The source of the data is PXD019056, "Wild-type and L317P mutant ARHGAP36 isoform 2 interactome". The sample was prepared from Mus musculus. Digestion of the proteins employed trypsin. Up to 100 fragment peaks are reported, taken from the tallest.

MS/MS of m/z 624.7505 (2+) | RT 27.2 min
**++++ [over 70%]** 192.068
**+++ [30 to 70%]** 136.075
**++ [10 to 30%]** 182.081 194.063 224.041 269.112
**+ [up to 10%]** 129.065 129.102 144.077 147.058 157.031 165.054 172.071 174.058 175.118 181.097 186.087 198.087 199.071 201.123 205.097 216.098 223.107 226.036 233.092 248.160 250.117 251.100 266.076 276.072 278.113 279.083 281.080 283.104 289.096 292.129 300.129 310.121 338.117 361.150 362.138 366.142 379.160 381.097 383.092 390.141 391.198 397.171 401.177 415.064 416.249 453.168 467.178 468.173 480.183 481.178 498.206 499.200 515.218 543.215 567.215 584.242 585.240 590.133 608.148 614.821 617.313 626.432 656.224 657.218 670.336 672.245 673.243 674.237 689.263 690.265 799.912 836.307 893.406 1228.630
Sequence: NGQTNC[Propionamide]YQSY
Chance of being right: 99%
Formula: C51H73N15O20S
Cleavages seen: 8 of 9
Protein match: Ribonuclease pancreatic (RNASE1, P61823)
Residues: 93-102
Termini: one end was not made by the enzyme
What each peak is: {"imm Y": 136.075, "a2": 144.077, "b2": 172.071, "y1": 182.081, "y2-H2O": 251.100, "y2": 269.112, "b3-NH3": 283.104, "b3": 300.129, "y3-H2O": 379.160, "internal TNC[Propionamide]": 390.141, "y3": 397.171, "b4": 401.177, "b5": 515.218, "b6-NH3": 672.245, "b6": 689.263}